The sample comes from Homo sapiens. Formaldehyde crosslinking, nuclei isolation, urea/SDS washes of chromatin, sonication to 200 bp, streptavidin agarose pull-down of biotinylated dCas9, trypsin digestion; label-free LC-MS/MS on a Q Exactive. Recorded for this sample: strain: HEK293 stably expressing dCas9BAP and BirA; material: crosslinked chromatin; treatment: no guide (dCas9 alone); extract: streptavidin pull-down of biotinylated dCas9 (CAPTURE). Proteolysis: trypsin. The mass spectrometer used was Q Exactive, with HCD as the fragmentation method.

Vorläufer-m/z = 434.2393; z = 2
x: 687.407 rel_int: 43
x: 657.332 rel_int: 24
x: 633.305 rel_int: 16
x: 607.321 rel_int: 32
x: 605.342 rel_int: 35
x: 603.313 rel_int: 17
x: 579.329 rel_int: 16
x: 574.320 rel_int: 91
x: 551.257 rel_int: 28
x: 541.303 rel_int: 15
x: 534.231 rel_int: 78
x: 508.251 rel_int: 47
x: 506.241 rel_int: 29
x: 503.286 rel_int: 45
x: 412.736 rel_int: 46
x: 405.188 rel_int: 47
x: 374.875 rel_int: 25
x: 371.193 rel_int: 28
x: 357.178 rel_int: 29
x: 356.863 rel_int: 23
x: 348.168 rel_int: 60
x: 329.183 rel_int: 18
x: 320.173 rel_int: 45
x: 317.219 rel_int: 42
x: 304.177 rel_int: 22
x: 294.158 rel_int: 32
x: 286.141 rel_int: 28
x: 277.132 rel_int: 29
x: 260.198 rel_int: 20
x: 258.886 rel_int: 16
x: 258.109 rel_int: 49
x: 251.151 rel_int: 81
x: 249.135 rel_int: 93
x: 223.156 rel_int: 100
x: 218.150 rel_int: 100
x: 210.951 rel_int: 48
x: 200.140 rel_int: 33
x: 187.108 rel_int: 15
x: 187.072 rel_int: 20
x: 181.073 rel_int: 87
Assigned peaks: 218.150 y(2) +AK, 317.219 y(3) +V, 503.286 y(5) +GE, 574.320 y(6) +A, 687.407 y(7) +L, 181.073 b(1) +(carb)-H, 294.158 b(2) +L, 551.257 b(5) +AGE, 200.140 y(2)-18, 258.109 internal AGE, 286.141 internal GEV, 357.178 internal AGEV, 371.193 internal LAGE
Peptide call: (carb)-HLAGEVAK [probable]
Precursor error: +3.5 ppm; Bonds covered: 5 of 7; Protein: 26S proteasome non-ATPase regulatory subunit 2 (PSMD2, Q13200); Organism: Homo sapiens; Residues the ladder does not order: G4-E5, A7-K8